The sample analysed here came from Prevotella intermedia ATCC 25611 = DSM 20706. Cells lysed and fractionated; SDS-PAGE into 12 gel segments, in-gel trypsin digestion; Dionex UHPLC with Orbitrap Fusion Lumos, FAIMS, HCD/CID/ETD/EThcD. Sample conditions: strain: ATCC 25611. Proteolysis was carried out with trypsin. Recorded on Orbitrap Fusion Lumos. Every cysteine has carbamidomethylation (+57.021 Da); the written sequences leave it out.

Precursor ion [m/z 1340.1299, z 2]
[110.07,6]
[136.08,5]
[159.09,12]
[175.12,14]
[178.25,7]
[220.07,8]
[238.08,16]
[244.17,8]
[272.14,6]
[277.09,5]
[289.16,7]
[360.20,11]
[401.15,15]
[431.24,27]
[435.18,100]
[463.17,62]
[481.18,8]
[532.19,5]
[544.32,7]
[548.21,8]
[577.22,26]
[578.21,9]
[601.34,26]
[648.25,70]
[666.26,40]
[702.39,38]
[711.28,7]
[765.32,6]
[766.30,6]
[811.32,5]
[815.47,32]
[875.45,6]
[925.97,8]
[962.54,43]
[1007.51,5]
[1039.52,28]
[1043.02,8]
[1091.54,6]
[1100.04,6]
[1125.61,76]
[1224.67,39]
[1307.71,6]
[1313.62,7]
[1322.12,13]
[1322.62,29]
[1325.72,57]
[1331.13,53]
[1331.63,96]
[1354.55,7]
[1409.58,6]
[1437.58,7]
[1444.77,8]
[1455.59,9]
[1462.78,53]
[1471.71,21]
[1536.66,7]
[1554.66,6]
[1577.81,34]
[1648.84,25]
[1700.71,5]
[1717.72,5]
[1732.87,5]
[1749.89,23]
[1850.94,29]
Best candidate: not identified
Precursor neutral mass: 2678.245 Da